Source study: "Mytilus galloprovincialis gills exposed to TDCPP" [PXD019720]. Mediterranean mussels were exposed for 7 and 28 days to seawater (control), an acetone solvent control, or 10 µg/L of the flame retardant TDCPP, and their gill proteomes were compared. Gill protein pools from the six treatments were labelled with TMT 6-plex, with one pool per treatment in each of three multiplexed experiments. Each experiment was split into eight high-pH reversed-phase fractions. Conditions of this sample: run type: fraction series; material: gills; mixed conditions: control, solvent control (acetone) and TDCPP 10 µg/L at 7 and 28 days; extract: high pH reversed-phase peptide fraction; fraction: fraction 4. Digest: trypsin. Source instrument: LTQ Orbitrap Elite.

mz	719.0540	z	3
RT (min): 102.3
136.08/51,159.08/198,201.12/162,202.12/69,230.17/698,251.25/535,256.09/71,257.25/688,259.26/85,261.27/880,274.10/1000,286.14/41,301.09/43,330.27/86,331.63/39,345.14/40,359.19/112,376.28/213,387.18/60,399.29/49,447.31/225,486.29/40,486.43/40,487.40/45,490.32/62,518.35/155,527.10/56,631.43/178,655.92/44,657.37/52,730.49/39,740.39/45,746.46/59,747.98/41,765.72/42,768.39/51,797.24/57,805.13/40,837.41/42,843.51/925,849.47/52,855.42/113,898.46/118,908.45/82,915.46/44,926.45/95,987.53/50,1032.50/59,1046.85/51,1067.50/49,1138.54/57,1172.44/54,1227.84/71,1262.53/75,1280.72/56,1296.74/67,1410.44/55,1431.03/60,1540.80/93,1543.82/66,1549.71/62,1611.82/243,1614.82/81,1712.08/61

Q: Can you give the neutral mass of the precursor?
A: M = (m/z − 1.00728) × 3 = 2154.140 Da.

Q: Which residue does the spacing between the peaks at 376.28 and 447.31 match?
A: gap=71.03; residue=alanine (A); residue mass=71.04

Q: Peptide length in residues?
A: 16 residues long.

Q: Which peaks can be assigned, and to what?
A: y1 +K[+229.1629] 376.28; y2 +A 447.31; y3 +A 518.35; y4 +L 631.43; y5 +D 746.46; y6 +P 843.51; y11++ 849.47; b2 +TG 159.08; b3 +D 274.10; b4 +I 387.18; b3-H2O 256.09; a4 359.19; int. GDI 286.14; int. C[+57.0215]YSK[+229.1629] 768.39; imm Y 136.08; whole tag 230.17

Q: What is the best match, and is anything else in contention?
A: TGDIASC[+57.0215]YSK[+229.1629]PDLAAK[+229.1629] - 99%

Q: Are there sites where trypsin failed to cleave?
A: Zero missed sites.

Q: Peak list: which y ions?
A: y1, y2, y3, y4, y5, y6 and y11.

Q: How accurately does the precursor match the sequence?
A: Calculated m/z: 719.0538; error: +0.2 ppm.

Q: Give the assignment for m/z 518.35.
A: At m/z 518.35: y3, corresponding to the last 3 residues (AAK), charge 1+.